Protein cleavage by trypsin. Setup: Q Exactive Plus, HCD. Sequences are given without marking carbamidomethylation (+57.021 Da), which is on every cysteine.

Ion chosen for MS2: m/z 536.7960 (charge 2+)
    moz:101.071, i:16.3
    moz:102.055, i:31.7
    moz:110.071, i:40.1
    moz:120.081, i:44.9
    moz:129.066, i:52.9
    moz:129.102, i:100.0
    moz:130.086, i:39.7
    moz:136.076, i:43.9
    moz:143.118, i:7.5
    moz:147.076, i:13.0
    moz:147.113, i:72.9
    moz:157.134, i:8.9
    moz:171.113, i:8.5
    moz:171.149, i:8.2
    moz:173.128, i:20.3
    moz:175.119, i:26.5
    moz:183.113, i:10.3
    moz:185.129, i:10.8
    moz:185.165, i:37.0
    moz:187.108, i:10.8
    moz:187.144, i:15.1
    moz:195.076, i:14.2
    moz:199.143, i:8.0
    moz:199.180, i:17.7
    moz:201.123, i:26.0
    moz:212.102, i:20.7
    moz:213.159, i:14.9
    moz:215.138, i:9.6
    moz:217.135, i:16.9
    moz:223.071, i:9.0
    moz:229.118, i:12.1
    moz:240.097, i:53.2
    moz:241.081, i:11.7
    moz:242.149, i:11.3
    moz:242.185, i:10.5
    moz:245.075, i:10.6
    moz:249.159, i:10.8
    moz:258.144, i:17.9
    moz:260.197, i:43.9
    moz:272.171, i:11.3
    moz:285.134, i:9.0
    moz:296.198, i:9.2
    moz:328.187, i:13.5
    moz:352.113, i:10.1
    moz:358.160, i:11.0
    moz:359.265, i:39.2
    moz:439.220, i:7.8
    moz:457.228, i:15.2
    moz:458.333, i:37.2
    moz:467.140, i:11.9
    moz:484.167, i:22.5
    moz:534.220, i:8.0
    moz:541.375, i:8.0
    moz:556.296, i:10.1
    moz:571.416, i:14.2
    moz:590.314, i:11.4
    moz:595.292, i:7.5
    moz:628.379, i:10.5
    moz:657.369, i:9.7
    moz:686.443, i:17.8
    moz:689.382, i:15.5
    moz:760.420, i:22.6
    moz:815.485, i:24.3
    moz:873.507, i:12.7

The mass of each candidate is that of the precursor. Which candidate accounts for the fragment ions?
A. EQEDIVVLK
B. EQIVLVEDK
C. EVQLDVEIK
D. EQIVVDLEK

A; EQEDIVVLK. For the b and y ions, the match counts are 7 for A, 2 for B, 3 for C and 2 for D.

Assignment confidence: secure
Matched peaks: imm(Q) at 101.071, a1 at 102.055, y1-H2O at 129.102, y1-NH3 at 130.086, y1 at 147.113, b2-H2O at 240.097, b2-NH3 at 241.081, y2-H2O at 242.185, y2 at 260.197, DIV internal at 328.187, EDI internal at 358.160, y3 at 359.265, EDIV internal at 457.228, y4 at 458.333, b4-H2O at 484.167, y5 at 571.416, y6 at 686.443, y7 at 815.485